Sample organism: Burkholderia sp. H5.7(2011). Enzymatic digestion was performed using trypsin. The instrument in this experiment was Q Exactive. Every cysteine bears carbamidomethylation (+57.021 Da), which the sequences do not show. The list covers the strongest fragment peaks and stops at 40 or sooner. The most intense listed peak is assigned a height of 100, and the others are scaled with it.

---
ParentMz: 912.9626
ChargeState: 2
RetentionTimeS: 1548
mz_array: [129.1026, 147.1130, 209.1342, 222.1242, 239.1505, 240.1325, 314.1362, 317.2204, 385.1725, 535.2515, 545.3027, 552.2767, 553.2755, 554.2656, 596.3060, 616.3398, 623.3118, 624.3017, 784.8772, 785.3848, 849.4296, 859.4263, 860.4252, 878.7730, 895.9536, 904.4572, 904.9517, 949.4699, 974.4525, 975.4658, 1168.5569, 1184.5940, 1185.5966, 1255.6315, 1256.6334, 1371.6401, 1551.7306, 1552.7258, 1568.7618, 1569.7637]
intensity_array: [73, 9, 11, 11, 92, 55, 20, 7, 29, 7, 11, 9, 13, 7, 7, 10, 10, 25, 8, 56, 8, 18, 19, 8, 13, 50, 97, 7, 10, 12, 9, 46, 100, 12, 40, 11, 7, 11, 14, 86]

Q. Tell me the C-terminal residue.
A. Lysine, written K.

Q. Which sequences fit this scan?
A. QKPTDAPIDNEANNGLK
Confidence in the match: 0.99

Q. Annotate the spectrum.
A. {"129.1026": "y1-H2O", "147.1130": "y1", "239.1505": "b2-H2O", "240.1325": "b2-NH3", "314.1362": "PTD internal", "317.2204": "y3", "385.1725": "PTDA internal", "545.3027": "y5", "552.2767": "b5-H2O", "616.3398": "y6", "623.3118": "b6-H2O", "624.3017": "b6-NH3", "784.8772": "y15++", "859.4263": "y8", "860.4252": "y8 13C", "904.4572": "prec-NH3++", "904.9517": "prec-NH3++ 13C", "949.4699": "b9-NH3", "974.4525": "y9", "1184.5940": "y11", "1255.6315": "y12", "1551.7306": "y15-NH3", "1552.7258": "y15-NH3 13C", "1568.7618": "y15"}

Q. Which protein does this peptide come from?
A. Peptidyl-prolyl cis-trans isomerase (C5615_29465, A0A2S8IFN3, Burkholderia cepacia), residues 61 to 77; it is shared, with other genes numbering 4.

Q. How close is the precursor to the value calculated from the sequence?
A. Theoretical m/z 912.9580; mass error +5.1 ppm.

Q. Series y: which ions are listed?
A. y1, y3, y5, y6, y8, y9, y11, y12 and y15.

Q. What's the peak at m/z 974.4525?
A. The peak at m/z 974.4525 is y9: the last 9 residues (DNEANNGLK), charge 1+.